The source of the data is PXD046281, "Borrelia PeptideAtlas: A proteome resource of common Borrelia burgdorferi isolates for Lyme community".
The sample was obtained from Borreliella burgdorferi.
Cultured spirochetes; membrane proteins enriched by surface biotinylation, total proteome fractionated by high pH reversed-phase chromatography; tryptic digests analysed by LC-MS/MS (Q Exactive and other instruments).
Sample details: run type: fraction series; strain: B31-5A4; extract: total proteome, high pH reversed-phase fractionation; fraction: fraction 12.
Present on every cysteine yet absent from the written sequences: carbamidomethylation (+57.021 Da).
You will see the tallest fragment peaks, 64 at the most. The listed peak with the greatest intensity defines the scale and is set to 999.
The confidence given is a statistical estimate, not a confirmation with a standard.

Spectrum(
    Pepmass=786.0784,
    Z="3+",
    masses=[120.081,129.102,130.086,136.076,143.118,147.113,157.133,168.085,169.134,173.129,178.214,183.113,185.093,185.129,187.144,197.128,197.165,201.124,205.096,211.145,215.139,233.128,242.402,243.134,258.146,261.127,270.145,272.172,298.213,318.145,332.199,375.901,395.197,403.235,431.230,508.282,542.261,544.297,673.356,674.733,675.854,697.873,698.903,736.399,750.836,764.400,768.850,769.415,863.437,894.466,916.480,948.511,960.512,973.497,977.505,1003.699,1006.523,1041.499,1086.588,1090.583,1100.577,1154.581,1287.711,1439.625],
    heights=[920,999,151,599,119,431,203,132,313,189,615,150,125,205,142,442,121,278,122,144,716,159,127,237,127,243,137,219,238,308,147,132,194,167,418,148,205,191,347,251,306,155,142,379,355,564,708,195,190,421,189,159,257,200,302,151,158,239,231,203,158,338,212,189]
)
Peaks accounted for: 147.113 y1 +K, 395.197 y3 +M[+15.9949]T, 508.282 y4 +L, 736.399 y6 +DI, 894.466 y8 +SA, 1041.499 y9 +M[+15.9949], 1154.581 y10 +L, 675.854 y12++ +PV, 243.134 b2 +EI, 673.356 b6, 1006.523 b9 +LGY, 129.102 y1-H2O, 130.086 y1-NH3, 977.505 y9-CH4SO, 1090.583 y10-CH4SO, 542.261 b5-H2O, 215.139 a2, 318.145 internal PYG, 431.230 internal IPYG, 136.076 Imm-Y
Rank 1: EIPYGLLGYPVLM[+15.9949]SADILM[+15.9949]TK, 99%
PTMs: oxidation on M13 and oxidation on M19
Molecular formula: C108H174N22O32S2
Intensity explained: 41%
Cleavages seen: 10 of 20
Order taken from the database: E1-I2, P3-L6, L7-Y9, P10-V11, S14-A15, D16-I17, M19-T20